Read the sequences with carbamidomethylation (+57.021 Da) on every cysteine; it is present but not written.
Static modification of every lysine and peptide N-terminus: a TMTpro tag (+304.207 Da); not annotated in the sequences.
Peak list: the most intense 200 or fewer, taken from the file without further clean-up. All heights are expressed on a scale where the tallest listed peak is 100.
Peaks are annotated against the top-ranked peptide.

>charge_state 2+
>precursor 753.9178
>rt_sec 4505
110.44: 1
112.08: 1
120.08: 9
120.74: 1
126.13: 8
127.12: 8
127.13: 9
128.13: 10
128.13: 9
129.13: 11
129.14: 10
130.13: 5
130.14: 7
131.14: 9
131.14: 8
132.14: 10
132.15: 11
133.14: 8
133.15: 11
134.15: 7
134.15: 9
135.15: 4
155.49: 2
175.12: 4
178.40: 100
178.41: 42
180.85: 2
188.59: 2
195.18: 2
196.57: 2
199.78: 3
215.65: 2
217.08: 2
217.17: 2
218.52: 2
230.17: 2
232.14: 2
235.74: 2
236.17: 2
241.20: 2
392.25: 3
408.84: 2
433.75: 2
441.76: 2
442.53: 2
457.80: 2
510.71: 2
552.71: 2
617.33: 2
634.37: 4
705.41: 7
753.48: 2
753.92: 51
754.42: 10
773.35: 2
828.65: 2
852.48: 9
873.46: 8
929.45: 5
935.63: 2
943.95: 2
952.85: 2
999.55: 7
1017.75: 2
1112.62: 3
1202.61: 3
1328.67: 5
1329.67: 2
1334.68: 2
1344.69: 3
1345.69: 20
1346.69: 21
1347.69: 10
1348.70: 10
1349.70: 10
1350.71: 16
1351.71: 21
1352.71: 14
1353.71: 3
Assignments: 120.08 -> F immonium | 126.13 -> tag reporter | 127.12 -> tag reporter | 127.13 -> tag reporter | 128.13 -> tag reporter | 128.13 -> tag reporter | 129.13 -> tag reporter | 129.14 -> tag reporter | 130.13 -> tag reporter | 130.14 -> tag reporter | 131.14 -> tag reporter | 131.14 -> tag reporter | 132.14 -> tag reporter | 132.15 -> tag reporter | 133.14 -> tag reporter | 133.15 -> tag reporter | 134.15 -> tag reporter | 134.15 -> tag reporter | 135.15 -> tag reporter | 175.12 -> y1 | 232.14 -> y2 | 392.25 -> b1 | 634.37 -> b3 | 705.41 -> b4 | 753.92 -> prec^2 | 754.42 -> prec^2 iso1 | 852.48 -> b5 | 873.46 -> y7 | 999.55 -> b6 | 1112.62 -> b7
Match: SLEAFFLYGR (99%)
Calculated monoisotopic mass: 1505.8203 Da
Bond coverage: 8 of 9
Taxon: Homo sapiens
Neutral mass: 1505.821 Da
Residues whose order the peaks leave open: L2-E3

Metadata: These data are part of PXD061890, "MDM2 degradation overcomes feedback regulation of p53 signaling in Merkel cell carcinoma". The material is from Homo sapiens. Protease used: trypsin. Fragmentation was carried out by HCD, with Orbitrap Fusion Lumos as the instrument.